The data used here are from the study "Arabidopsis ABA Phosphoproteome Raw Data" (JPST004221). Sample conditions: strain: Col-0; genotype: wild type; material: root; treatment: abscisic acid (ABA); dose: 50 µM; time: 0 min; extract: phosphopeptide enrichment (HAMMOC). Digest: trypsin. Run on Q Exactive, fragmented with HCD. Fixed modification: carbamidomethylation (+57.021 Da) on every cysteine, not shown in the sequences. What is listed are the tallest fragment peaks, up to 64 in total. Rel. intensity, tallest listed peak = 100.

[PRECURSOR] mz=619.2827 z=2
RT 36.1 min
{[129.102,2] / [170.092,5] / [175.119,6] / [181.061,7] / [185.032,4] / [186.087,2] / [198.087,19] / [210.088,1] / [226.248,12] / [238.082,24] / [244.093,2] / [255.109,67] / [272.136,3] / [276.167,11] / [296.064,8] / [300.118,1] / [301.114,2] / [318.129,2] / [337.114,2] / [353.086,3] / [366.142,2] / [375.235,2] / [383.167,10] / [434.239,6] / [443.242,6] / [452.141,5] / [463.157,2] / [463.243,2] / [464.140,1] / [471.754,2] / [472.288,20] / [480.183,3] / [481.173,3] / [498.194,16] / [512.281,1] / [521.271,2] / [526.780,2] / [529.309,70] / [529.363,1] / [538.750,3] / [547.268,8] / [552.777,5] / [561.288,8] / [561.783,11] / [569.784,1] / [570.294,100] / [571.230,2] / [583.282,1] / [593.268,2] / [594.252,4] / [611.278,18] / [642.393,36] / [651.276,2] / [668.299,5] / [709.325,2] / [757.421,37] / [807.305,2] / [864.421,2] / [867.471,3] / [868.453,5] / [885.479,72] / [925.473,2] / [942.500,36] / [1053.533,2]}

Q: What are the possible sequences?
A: S[Phospho]QGQDLGPVTR (almost certain)

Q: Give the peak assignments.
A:
y1: 175.119
internal-QG: 186.087
b2-H3PO4: 198.087
internal-QD: 244.093
b3-H3PO4: 255.109
y2: 276.167
b2: 296.064
internal-GQD: 301.114
b3: 353.086
y3: 375.235
b4-H3PO4: 383.167
y8-H2O(2+): 434.239
y8(2+): 443.242
y9-NH3(2+): 463.243
y9(2+): 471.754
y4: 472.288
b5-H3PO4: 498.194
y5-NH3: 512.281
y10-H2O(2+): 526.780
y5: 529.309
precursor-H3PO4(2+): 570.294
b6-H3PO4: 611.278
y6: 642.393
b7-H3PO4: 668.299
y7: 757.421
b9-H3PO4: 864.421
y8-H2O: 867.471
y8-NH3: 868.453
y8: 885.479
y9-NH3: 925.473
y9: 942.500
y10-NH3: 1053.533

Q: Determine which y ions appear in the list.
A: y1, y2, y3, y4, y5, y6, y7, y8 and y9.

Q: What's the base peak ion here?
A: Identity of m/z 570.294: precursor-H3PO4(2+) - the whole peptide after loss of phosphoric acid.